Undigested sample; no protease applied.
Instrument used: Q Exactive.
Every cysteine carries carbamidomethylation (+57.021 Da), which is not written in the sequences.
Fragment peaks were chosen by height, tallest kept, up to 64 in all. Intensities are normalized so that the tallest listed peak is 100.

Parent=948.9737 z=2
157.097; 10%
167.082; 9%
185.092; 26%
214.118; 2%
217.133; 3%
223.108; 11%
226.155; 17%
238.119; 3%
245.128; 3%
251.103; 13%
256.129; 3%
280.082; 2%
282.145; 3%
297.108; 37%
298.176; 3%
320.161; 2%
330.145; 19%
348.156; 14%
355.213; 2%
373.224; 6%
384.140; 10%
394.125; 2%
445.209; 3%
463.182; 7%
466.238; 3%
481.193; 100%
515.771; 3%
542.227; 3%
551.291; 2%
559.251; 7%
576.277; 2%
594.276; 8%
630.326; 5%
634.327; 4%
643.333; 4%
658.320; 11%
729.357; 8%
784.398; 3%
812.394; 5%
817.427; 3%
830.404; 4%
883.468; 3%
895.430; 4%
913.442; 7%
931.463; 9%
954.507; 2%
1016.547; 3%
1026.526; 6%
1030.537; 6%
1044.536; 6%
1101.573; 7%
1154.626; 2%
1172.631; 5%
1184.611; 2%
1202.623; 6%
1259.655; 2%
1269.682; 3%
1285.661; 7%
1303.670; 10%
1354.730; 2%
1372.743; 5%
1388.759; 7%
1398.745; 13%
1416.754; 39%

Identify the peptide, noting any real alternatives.
FPKPPSYNVATTLPSYD
Probability correct: 99%
Close rivals: nothing close

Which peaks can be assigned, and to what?
int PS-CO (157.10), int PS-H2O (167.08), int PS (185.09), int NV (214.12), a_2 (217.13), int SY-CO (223.11), int PK (226.16), b_2 (245.13), int SY (251.10), int PPS (282.15), y_2 (297.11), int LPS (298.18), int PSY-H2O (330.15), int PSY (348.16), b_3-H2O (355.21), b_3 (373.22), y_3 (384.14), int PPSY (445.21), y_4-H2O (463.18), b_8 2+ (466.24), y_4 (481.19), b_9 2+ (515.77), b_10 2+ (551.29), int PPSYN (559.25), y_5 (594.28), b_12-H2O 2+ (643.33), int PPSYNV (658.32), b_7 (817.43), b_8 (931.46), b_9 (1030.54), b_10 (1101.57), b_11-H2O (1184.61), b_11 (1202.62), b_12-H2O (1285.66), b_12 (1303.67), a_13 (1388.76), b_13-H2O (1398.75), b_13 (1416.75)

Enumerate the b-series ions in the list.
b2, b3, b7, b8, b9, b10, b11, b12 and b13.

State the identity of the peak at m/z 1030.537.
m/z: 1030.537 | Ion: b_9 | Description: the first 9 residues (FPKPPSYNV), charge 1+